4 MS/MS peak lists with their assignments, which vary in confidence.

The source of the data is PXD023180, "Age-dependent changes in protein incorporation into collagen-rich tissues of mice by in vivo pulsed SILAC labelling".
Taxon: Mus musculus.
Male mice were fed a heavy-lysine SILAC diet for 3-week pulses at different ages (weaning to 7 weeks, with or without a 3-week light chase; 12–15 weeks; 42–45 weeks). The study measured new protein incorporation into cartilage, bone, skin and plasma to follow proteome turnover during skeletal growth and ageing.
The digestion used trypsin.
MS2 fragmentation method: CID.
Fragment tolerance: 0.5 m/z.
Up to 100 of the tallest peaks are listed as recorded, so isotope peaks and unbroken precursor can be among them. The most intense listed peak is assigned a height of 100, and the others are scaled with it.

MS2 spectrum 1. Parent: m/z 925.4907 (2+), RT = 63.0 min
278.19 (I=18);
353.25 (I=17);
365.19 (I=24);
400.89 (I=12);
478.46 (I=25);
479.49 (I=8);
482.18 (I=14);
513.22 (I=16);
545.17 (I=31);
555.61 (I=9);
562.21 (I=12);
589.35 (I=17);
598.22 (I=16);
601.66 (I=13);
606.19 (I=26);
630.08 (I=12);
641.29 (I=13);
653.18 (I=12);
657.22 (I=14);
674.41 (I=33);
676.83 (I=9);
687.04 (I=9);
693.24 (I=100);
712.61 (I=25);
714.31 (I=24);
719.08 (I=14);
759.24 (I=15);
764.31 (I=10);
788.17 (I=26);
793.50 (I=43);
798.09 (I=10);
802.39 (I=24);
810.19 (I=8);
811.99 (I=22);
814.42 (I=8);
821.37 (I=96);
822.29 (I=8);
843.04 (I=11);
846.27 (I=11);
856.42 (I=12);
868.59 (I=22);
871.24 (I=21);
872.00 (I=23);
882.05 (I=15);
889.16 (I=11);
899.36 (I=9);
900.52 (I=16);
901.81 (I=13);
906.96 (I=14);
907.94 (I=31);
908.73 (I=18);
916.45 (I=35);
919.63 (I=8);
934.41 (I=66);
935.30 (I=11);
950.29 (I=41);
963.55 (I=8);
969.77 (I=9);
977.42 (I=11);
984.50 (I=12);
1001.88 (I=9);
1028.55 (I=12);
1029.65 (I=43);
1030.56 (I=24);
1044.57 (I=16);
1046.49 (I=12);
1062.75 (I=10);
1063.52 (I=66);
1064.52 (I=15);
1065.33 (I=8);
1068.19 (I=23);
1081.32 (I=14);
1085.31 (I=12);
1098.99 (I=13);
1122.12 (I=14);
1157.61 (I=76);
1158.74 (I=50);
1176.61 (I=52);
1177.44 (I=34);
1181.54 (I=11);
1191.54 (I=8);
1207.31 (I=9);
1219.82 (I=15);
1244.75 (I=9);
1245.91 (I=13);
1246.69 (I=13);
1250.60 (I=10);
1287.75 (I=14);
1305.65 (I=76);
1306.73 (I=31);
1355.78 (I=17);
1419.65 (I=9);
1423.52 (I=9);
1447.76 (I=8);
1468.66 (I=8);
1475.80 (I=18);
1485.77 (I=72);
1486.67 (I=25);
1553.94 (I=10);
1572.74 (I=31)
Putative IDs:
1. VFQGLEIELQSQLSMK (0.99)
Chemical formula: C82H136N20O26S
Explained intensity: 51%
Precursor neutral mass: 1848.967 Da
Order not shown by the fragments: V1-F2, G4-L5, Q12-L13, M15-K16
Labelled peaks: 278.19 y2 | 365.19 y3 | 606.19 y5 | 693.24 y6 | 821.37 y7 | 934.41 y8 | 1063.52 y9 | 1176.61 y10 | 1305.65 y11 | 1475.80 y13 | 802.39 y14++ | 545.17 b5 | 674.41 b6 | 1029.65 b9 | 1157.61 b10 | 1244.75 b11 | 1485.77 b13 | 1572.74 b14 | 1046.49 y9-NH3 | 657.22 b6-NH3 | 822.29 y7 M+1 | 935.30 y8 M+1 | 1030.56 b9 M+1 | 1064.52 y9 M+1 | 1158.74 b10 M+1 | 1177.44 y10 M+1 | 1306.73 y11 M+1 | 1486.67 b13 M+1

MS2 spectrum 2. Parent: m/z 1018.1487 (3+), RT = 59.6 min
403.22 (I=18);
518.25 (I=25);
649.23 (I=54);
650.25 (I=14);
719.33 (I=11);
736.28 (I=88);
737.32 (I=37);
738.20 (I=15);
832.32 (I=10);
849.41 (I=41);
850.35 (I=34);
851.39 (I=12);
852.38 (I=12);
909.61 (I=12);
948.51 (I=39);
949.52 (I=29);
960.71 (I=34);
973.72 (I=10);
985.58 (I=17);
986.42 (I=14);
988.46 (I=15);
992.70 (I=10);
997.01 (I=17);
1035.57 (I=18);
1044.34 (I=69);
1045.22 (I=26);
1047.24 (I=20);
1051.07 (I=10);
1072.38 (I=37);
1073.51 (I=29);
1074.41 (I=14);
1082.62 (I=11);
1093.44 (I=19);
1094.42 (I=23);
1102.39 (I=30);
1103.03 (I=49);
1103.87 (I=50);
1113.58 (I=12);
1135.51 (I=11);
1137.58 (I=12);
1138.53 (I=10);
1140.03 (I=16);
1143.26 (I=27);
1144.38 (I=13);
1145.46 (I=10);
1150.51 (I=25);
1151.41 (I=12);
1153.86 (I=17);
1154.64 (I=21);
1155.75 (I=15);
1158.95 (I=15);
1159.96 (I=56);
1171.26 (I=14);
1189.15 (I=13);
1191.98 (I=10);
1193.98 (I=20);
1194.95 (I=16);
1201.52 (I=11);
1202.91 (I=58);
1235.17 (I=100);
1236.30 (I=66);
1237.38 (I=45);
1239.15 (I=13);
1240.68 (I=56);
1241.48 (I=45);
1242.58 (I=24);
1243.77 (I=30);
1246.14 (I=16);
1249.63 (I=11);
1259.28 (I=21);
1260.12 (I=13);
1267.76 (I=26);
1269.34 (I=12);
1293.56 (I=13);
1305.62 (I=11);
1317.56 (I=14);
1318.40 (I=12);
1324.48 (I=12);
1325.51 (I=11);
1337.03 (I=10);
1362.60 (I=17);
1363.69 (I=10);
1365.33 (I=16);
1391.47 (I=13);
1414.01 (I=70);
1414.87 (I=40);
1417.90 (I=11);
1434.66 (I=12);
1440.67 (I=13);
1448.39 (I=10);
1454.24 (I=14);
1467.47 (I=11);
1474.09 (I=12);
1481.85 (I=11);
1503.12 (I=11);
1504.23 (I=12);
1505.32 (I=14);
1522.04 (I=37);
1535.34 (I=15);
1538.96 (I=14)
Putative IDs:
1. VLYDAELSQMQTHVSDTSVVLSMDNNR (0.60)
2. ALYEAELSQMQTHISDTSVVLSMDNNR (0.30)
The fragments do not clearly separate these candidates.
Precursor neutral mass: 3051.424 Da
Labelled peaks (first sequence): 403.22 y3 | 518.25 y4 | 649.23 y5 | 736.28 y6 | 849.41 y7 | 948.51 y8 | 1246.14 y22++ | 1150.51 b10 | 909.61 b16++ | 1103.03 b20++ | 1202.91 b22++ | 832.32 y7-NH3 | 1362.60 b12-NH3 | 1259.28 b23-H2O++ | 650.25 y5 M+1 | 737.32 y6 M+1 | 949.52 y8 M+1 | 1151.41 b10 M+1 | 1363.69 b12-NH3 M+1

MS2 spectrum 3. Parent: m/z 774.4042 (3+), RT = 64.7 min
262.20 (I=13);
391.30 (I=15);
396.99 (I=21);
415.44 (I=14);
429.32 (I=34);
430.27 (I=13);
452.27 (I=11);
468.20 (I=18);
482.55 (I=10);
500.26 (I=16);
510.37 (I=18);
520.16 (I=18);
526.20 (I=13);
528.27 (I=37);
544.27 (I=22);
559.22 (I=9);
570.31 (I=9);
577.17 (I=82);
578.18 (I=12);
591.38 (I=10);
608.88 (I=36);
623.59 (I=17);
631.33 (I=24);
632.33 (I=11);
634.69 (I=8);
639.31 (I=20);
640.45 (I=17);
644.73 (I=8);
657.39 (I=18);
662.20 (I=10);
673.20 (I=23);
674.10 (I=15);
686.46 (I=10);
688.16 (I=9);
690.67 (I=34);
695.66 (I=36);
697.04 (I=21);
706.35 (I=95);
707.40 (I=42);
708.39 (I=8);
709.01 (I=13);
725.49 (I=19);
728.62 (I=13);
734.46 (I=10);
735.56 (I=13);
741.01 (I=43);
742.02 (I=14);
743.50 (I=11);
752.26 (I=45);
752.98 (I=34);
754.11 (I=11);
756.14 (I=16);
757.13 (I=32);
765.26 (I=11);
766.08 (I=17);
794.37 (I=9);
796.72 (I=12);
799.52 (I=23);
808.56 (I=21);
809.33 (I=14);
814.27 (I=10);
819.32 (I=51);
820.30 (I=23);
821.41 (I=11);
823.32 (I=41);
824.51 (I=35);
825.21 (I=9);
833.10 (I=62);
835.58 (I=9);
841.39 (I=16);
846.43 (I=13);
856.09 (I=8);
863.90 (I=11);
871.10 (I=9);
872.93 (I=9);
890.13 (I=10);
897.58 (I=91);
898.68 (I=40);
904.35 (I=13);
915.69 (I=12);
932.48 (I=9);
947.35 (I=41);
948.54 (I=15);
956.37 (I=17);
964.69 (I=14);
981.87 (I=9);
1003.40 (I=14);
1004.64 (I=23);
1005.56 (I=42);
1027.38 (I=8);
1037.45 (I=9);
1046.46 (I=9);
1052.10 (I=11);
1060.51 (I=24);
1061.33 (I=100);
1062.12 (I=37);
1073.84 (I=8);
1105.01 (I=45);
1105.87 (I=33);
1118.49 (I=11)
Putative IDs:
1. LSLDVEIATYRQLLEGEESR (0.99)
Chemical formula: C100H165N27O36
Explained intensity: 51%
Protein's organism: Mus musculus
Precursor neutral mass: 2320.191 Da
Order not shown by the fragments: I7-A8, S19-R20
Labelled peaks: 262.20 y2 | 391.30 y3 | 520.16 y4 | 577.17 y5 | 706.35 y6 | 819.32 y7 | 932.48 y8 | 1060.51 y9 | 608.88 y10++ | 690.67 y11++ | 741.01 y12++ | 833.10 y14++ | 897.58 y15++ | 947.35 y16++ | 1004.64 y17++ | 1061.33 y18++ | 1105.01 y19++ | 429.32 b4 | 528.27 b5 | 657.39 b6 | 841.39 b8 | 631.33 b11++ | 695.66 b12++ | 752.26 b13++ | 808.56 b14++ | 872.93 b15++ | 639.31 b6-H2O | 430.27 b4 M+1 | 578.18 y5 M+1 | 707.40 y6 M+1 | 820.30 y7 M+1

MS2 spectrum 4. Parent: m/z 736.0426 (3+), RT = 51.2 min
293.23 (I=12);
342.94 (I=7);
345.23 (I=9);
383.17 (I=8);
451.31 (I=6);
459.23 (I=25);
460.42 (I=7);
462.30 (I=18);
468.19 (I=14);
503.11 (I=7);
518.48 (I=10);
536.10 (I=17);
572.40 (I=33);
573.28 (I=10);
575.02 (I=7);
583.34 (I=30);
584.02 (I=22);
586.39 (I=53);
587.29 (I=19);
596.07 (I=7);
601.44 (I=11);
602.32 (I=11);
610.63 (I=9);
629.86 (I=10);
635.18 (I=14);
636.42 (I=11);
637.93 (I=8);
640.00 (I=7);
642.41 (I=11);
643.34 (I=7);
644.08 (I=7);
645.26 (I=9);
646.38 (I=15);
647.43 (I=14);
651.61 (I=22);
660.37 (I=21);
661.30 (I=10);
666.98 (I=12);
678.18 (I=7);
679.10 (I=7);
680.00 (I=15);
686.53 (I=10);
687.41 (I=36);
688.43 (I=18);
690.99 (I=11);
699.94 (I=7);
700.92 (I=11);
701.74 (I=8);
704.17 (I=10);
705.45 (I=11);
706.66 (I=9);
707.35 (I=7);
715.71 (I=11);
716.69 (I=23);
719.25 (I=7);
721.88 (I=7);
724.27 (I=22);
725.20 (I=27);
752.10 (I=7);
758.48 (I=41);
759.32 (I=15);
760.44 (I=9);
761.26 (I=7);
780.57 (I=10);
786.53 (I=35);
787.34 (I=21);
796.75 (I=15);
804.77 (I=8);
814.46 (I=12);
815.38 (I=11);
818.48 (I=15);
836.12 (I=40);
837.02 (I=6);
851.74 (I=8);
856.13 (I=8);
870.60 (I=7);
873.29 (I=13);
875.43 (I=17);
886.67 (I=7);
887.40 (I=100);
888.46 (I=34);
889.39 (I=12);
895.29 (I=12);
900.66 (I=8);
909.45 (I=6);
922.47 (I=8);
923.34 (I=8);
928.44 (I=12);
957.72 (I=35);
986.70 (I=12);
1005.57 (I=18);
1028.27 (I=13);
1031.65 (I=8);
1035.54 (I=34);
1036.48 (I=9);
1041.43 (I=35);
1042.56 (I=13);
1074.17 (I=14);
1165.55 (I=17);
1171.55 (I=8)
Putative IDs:
1. YENEVTLRQSVEADINGLR (0.99)
Chemical formula: C93H152N28O34
Explained intensity: 34%
Protein's organism: Mus musculus
Precursor neutral mass: 2205.106 Da
Order not shown by the fragments: Y1-E2, T6-R8, Q9-V11, G17-R19
Labelled peaks: 345.23 y3 | 459.23 y4 | 572.40 y5 | 687.41 y6 | 758.48 y7 | 887.40 y8 | 601.44 y11++ | 786.53 y14++ | 836.12 y15++ | 900.66 y16++ | 957.72 y17++ | 293.23 b2 | 1005.57 b8 | 660.37 b11++ | 719.25 b6-NH3 | 922.47 b16-H2O++ | 460.42 y4 M+1 | 573.28 y5 M+1 | 688.43 y6 M+1 | 759.32 y7 M+1 | 888.46 y8 M+1